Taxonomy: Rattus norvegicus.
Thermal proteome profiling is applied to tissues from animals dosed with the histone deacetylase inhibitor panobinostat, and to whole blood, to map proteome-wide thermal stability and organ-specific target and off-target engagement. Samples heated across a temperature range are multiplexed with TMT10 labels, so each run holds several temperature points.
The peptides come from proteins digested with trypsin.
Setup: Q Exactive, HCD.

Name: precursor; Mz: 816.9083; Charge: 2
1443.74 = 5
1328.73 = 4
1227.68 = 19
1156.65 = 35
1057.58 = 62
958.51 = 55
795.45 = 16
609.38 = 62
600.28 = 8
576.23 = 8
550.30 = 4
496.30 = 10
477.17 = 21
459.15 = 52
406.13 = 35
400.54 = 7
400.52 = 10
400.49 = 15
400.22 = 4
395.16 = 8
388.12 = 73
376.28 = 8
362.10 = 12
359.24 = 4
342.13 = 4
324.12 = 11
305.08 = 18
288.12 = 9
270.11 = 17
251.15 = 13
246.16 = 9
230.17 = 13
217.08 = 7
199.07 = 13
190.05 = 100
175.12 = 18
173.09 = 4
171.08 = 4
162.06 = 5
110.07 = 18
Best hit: (ac)-M(ox)DTAVVYADLHLAR 99%
Modified residues: acetylation on the N-terminus and oxidation on M1; Matched intensity: 86%; Measured neutral mass: 1631.802 Da
Fragment ions:
1443.74 = 5 [?]
1328.73 = 4 [y12]
1227.68 = 19 [y11]
1156.65 = 35 [y10]
1057.58 = 62 [y9]
958.51 = 55 [y8]
795.45 = 16 [y7]
609.38 = 62 [y5]
600.28 = 8 [?]
576.23 = 8 [b5]
550.30 = 4 [?]
496.30 = 10 [y4]
477.17 = 21 [b4]
459.15 = 52 [b4-18]
406.13 = 35 [b3]
400.54 = 7 [?]
400.52 = 10 [?]
400.49 = 15 [?]
400.22 = 4 [?]
395.16 = 8 [?]
388.12 = 73 [b3-18]
376.28 = 8 [?]
362.10 = 12 [?]
359.24 = 4 [y3]
342.13 = 4 [b3-64]
324.12 = 11 [?]
305.08 = 18 [b2]
288.12 = 9 [int DTA]
270.11 = 17 [int DTA-18]
251.15 = 13 [int LH]
246.16 = 9 [y2]
230.17 = 13 [?]
217.08 = 7 [int DT]
199.07 = 13 [int DT-18]
190.05 = 100 [b1]
175.12 = 18 [y1]
173.09 = 4 [int TA]
171.08 = 4 [?]
162.06 = 5 [a1]
110.07 = 18 [Imm-H]